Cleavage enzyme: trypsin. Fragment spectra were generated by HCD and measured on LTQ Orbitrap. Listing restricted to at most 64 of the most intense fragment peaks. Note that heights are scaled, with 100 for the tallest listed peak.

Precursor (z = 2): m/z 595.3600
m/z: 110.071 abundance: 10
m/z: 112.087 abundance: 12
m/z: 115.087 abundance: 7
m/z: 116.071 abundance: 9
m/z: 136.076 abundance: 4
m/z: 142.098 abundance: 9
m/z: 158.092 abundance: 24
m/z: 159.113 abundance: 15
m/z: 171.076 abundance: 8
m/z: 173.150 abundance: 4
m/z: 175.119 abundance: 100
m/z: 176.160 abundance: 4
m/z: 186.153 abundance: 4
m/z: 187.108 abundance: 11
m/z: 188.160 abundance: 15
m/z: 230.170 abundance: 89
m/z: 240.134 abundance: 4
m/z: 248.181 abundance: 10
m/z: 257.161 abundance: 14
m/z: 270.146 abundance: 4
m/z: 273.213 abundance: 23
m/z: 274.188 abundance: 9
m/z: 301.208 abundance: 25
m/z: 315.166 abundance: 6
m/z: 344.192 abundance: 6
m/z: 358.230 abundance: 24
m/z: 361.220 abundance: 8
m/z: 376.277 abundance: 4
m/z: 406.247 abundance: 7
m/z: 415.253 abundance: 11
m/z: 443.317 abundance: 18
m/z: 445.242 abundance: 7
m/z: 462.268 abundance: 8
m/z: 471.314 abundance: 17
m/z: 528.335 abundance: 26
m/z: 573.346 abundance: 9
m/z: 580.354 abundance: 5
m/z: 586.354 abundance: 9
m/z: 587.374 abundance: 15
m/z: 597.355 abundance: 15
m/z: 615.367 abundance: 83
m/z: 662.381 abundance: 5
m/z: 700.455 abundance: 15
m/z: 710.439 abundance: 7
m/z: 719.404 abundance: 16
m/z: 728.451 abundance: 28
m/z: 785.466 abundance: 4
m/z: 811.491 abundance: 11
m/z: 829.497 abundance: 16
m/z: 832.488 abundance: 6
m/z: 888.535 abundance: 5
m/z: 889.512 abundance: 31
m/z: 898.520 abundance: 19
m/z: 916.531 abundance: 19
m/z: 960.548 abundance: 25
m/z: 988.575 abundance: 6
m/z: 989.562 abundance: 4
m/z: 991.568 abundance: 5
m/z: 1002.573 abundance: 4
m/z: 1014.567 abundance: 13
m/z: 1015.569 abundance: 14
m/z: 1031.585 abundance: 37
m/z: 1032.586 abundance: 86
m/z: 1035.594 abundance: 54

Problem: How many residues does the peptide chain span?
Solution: Its length is 10 residues.

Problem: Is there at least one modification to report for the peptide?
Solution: Yes, the peptide carries a TMT 6/10/11-plex tag on the N-terminus.

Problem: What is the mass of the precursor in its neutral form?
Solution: (m/z − 1.00728) × 2 = 1188.705 Da.

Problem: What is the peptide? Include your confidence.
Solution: (tmt)-AGLGSITSVR
Match probability: 99%

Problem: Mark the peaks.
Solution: y1 at 175.119, whole tag at 230.170, b5 at 615.367, y9 at 889.512, b6 at 728.451, b4 at 528.335, b1 at 301.208, y1-NH3 at 158.092, b2 at 358.230, a1 at 273.213, b8 at 916.531, b8-H2O at 898.520, a3 at 443.317, b3 at 471.314, b7 at 829.497, y7 at 719.404, a6 at 700.455, a5 at 587.374, b5-H2O at 597.355, internal SV-CO at 159.113, y2-NH3 at 257.161, R-NH3 immonium at 112.087, internal SV at 187.108, b7-H2O at 811.491, y2 at 274.188, prec-H2O 2+ at 586.354, y3 at 361.220, y4 at 462.268, y4-NH3 at 445.242, b6-H2O at 710.439, y3-NH3 at 344.192, internal GLGS at 315.166, y8 at 832.488, a8 at 888.535, y6 at 662.381

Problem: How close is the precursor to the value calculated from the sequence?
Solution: The m/z calculates to 595.3587, so the error is +2.1 ppm.

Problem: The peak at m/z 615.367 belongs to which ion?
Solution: The peak at m/z 615.367 is b5: the first 5 residues (AGLGS), charge 1+.

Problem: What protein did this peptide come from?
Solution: Lysine-specific demethylase 3A (KDM3A, Q9Y4C1), residues 123 to 132.

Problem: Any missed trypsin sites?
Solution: No.